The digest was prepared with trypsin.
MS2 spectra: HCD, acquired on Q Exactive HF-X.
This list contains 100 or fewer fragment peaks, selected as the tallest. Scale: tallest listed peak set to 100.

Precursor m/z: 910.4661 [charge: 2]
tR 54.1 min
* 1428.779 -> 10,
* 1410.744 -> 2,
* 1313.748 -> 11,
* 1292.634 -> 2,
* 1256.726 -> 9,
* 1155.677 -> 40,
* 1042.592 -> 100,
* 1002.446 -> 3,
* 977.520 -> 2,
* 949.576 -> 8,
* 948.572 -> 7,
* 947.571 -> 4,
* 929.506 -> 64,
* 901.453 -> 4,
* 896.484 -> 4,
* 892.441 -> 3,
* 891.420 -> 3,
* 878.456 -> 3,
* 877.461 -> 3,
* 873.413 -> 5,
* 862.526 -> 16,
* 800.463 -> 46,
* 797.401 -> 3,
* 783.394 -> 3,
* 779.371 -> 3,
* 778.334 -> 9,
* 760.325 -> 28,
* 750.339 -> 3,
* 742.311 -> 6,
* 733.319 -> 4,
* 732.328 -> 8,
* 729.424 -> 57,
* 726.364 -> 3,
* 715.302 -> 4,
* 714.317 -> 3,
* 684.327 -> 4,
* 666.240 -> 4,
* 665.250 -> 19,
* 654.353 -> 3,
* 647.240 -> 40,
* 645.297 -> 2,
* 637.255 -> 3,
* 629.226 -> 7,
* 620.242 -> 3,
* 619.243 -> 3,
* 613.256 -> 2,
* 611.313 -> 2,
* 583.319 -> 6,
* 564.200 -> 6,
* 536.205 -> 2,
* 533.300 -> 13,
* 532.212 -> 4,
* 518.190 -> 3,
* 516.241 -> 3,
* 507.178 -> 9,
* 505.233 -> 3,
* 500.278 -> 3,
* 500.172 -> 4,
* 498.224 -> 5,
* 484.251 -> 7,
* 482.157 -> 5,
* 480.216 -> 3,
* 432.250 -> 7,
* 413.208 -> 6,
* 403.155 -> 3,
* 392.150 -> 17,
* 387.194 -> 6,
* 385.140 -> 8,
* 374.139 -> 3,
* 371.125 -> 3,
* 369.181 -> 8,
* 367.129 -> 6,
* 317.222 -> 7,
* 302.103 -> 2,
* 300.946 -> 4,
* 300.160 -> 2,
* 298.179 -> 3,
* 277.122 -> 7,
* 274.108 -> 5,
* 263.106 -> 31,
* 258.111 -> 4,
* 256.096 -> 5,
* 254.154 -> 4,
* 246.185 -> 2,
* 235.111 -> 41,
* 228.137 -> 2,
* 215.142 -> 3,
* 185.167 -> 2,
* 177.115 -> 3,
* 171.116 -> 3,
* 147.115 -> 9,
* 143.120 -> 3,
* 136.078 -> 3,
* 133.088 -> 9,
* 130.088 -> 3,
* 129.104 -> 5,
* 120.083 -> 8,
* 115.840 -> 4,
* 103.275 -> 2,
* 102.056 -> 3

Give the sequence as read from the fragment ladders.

The uncharged mass of the precursor at m/z 910.4661 (2+) is 1818.918 Da.

y ladder (C-terminus first), start = water + proton (19.018):
y1 147.115: +128.097 = K
y2 246.185: +99.070 = V
y3 317.222: +71.037 = A
y4 432.250: +115.028 = D
y5 533.300: +101.050 = T
y7 729.424: +196.124 = a gap, perhaps P + V
y8 800.463: +71.039 = A
y9 929.506: +129.043 = E
y10 1042.592: +113.086 = L/I
y11 1155.677: +113.085 = L/I
y12 1256.726: +101.049 = T
y13 1313.748: +57.022 = G
y14 1428.779: +115.031 = perhaps D
The gap from the last y ion to the whole peptide (MH+) is 391.15, which corresponds to a stretch that the mass alone does not identify

The b ladder begins at 1.007 (a proton) and is read from the N-terminus:
b2 263.106: +262.099 = a gap, perhaps D + F, or M + M
b3 392.150: +129.044 = E
b4 507.178: +115.028 = perhaps D
b5 564.200: +57.022 = G
b6 665.250: +101.050 = T
b7 778.334: +113.084 = L/I
b8 891.420: +113.086 = L/I

Result: [262.099]E[115.028]GTLLEA[196.124]TDAVK, incomplete where a mass is shown. Mass does not tell L from I, so L stands for either.

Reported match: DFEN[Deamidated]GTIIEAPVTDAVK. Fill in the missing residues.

262.099: DF, 262.095 by calculation
115.028: N[Deamidated], 115.027 by calculation
196.124: PV, 196.121 by calculation
Total: 1818.889 Da calculated, 1818.918 Da from the precursor.

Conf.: confident, 99%
Fragment annotation: imm E = 102.06; imm F = 120.08; y1-18 = 129.10; y1-17 = 130.09; internal AV-28 = 143.12; y1 = 147.12; internal AV = 171.12; internal TI = 215.14; a2 = 235.11; y2 = 246.19; internal N[Deamidated]GT-18 = 256.10; b2 = 263.11; internal N[Deamidated]GT = 274.11; internal FE = 277.12; internal PVT = 298.18; internal EN[Deamidated]G = 302.10; y3 = 317.22; b3-18 = 374.14; internal N[Deamidated]GTI = 387.19; b3 = 392.15; internal PVTD = 413.21; y4 = 432.25; b4 = 507.18; y5 = 533.30; a5 = 536.21; b5 = 564.20; internal PVTDAV = 583.32; a6 = 637.26; b6-18 = 647.24; b6 = 665.25; y7 = 729.42; a7 = 750.34; b7-18 = 760.33; b7 = 778.33; y8 = 800.46; b8-18 = 873.41; b8 = 891.42; p-18(2+) = 901.45; y9 = 929.51; b9-18 = 1002.45; y10 = 1042.59; y11 = 1155.68; y12 = 1256.73; y13 = 1313.75; y14 = 1428.78